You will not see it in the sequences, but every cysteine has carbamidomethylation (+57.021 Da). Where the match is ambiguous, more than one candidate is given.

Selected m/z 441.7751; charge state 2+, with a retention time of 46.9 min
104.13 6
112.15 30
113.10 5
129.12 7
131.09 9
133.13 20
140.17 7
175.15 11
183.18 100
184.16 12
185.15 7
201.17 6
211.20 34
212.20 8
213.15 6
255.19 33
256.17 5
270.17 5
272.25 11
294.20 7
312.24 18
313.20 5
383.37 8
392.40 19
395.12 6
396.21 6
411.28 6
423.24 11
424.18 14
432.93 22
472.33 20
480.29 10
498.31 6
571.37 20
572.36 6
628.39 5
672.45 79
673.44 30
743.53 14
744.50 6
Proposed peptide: PIEALALR
Estimated confidence: fairly confident, 90%
Mods: none
Molecular formula: C40H71N11O11
Monoisotopic mass: 881.5335 Da
Organism: Trypanosoma brucei
Neutral mass: 881.536 Da
Stretches of unproven order: P1-I2, L5-L7
Explained peaks: 183.18: a2+; 672.45: y6+; 211.20: b2+; 673.44: y6+ 13C; 432.93: p-H2O++; 472.33: y4+; 312.24: a3+; 175.15: y1+; 272.25: y5++; 411.28: b4+; 270.17: y2-H2O+

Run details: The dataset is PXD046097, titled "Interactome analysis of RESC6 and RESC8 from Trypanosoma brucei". Taxon: Trypanosoma brucei. Sample details: strain: procyclic form 29-13; material: mitochondrial extract; extract: streptavidin pulldown of biotinylated proteins; genotype: parental (no TurboID). The digest was prepared with trypsin. Which instrument and fragmentation? Orbitrap Fusion Lumos and HCD. The fragment scans are low resolution (about ±0.5 m/z).